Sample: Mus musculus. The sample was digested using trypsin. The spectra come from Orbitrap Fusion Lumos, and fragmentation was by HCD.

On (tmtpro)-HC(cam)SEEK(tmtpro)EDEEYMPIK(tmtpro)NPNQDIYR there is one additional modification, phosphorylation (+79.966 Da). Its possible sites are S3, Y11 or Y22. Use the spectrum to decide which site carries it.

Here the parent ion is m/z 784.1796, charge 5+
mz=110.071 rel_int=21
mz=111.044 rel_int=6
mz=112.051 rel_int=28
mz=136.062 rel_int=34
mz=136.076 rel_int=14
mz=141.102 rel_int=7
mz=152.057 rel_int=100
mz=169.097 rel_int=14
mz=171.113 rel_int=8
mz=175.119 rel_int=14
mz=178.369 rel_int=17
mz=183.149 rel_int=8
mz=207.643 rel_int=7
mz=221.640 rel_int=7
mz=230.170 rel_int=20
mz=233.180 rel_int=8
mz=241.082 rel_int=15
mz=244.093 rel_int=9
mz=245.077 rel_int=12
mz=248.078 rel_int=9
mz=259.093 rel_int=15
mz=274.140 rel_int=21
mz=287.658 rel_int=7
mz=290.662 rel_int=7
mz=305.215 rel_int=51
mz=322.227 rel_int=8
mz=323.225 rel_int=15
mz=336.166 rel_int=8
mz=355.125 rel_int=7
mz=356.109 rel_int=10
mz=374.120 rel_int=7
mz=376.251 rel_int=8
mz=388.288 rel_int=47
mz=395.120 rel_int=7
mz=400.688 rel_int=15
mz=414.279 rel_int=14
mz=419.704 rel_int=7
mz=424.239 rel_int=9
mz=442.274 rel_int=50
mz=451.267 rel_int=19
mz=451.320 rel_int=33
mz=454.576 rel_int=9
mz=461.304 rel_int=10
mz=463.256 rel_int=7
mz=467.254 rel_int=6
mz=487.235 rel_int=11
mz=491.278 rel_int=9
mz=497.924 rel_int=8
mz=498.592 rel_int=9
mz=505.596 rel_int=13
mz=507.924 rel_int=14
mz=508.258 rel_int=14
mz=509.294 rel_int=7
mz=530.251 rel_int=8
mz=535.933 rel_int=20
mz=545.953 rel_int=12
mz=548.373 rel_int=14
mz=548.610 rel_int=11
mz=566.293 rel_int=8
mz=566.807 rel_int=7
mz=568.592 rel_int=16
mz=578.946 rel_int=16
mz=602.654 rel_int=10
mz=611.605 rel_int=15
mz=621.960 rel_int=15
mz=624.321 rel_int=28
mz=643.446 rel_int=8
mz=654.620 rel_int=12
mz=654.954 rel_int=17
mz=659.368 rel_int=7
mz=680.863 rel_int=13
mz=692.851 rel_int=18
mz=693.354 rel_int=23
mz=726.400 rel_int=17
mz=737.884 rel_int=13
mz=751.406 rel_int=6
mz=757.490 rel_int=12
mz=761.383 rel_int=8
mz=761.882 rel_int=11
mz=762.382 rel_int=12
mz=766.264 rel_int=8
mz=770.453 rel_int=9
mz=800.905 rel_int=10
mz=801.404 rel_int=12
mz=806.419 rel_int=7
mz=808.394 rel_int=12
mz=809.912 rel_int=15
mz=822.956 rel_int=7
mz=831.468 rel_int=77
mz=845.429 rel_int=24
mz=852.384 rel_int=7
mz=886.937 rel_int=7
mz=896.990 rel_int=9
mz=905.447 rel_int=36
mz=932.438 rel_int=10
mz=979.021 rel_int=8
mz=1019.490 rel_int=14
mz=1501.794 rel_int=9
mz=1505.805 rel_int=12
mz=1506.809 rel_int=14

With the modification at S3, the peptide reads (tmtpro)-HC(cam)S(ph)EEK(tmtpro)EDEEYMPIK(tmtpro)NPNQDIYR. Modification at S3 explains b(8)+++ at 568.592, b(9)+++ at 611.605 and b(10)+++ at 654.620; modification at Y11 does not. Placement on S3 fits y(3) at 451.267, y(11)++ at 831.468 and y(7) at 905.447; placement on Y22 does not.

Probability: 99%
Identified fragments: {"110.071": "H immonium", "136.076": "Y immonium", "175.119": "y(1)", "221.640": "b(1)++", "305.215": "intact tag", "336.166": "b(3)-H3PO4++", "356.109": "internal EDE-H2O", "374.120": "internal EDE", "400.688": "b(4)-H3PO4++", "414.279": "a(1)", "442.274": "b(1)", "451.267": "y(3)", "487.235": "b(6)+++", "530.251": "b(7)+++", "566.293": "y(4)", "568.592": "b(8)+++", "611.605": "b(9)+++", "643.446": "internal PIK(tmtpro)", "654.620": "b(10)+++", "654.954": "b(10)+++ M+1", "726.400": "y(9)++", "757.490": "internal PIK(tmtpro)N", "806.419": "internal EK(tmtpro)ED", "808.394": "y(6)", "822.956": "y(11)-NH3++", "831.468": "y(11)++", "852.384": "b(8)++", "896.990": "y(12)++", "905.447": "y(7)", "932.438": "b(10)-H3PO4++", "1019.490": "y(8)"}